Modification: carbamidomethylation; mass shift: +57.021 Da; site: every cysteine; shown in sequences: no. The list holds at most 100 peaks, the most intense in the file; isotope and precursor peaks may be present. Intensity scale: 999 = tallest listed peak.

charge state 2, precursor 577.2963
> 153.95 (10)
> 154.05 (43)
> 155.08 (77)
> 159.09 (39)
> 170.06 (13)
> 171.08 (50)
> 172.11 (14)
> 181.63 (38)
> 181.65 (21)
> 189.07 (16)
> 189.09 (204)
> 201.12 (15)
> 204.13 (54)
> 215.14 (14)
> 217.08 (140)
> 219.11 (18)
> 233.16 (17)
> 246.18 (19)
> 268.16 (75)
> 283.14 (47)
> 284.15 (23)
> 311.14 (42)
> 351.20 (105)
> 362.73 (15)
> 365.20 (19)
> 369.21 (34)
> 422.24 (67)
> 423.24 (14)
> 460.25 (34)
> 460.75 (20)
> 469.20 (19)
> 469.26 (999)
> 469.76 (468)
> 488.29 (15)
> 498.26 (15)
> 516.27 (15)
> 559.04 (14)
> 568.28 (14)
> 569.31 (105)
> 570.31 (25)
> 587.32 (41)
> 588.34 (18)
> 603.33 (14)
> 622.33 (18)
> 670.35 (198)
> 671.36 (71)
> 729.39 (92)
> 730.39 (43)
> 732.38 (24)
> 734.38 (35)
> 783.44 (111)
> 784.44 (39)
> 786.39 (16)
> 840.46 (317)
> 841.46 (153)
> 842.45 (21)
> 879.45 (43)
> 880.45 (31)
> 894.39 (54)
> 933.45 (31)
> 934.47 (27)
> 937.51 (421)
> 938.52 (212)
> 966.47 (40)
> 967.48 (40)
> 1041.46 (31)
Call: SEPGLTFAFGK
Posterior probability: 99%
Calculated mass: 1152.5815 Da
Error: -3.0 ppm
Backbone bonds with an ion: 8 of 10
Species: Saccharomyces cerevisiae
Assigned peaks:
| m/z | ion |
|---|---|
| 155.08 | internal PG |
| 189.09 | a2 |
| 204.13 | y2 |
| 215.14 | internal LT |
| 217.08 | b2 |
| 219.11 | internal FA |
| 268.16 | internal PGL |
| 351.20 | y3 |
| 369.21 | internal PGLT |
| 422.24 | y4 |
| 423.24 | y4 13C |
| 460.25 | y9-H2O++ |
| 460.75 | y9-H2O++ 13C |
| 469.26 | y9++ |
| 469.76 | y9++ 13C |
| 569.31 | y5 |
| 570.31 | y5 13C |
| 587.32 | internal PGLTFA |
| 670.35 | y6 |
| 671.36 | y6 13C |
| 783.44 | y7 |
| 784.44 | y7 13C |
| 840.46 | y8 |
| 841.46 | y8 13C |
| 937.51 | y9 |
| 938.52 | y9 13C |

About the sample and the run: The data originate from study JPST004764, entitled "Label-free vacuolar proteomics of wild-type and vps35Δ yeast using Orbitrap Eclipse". The sample comes from Saccharomyces cerevisiae. The peptides come from proteins digested with trypsin. The peptide ions were fragmented by HCD; the mass spectrometer was Orbitrap Eclipse.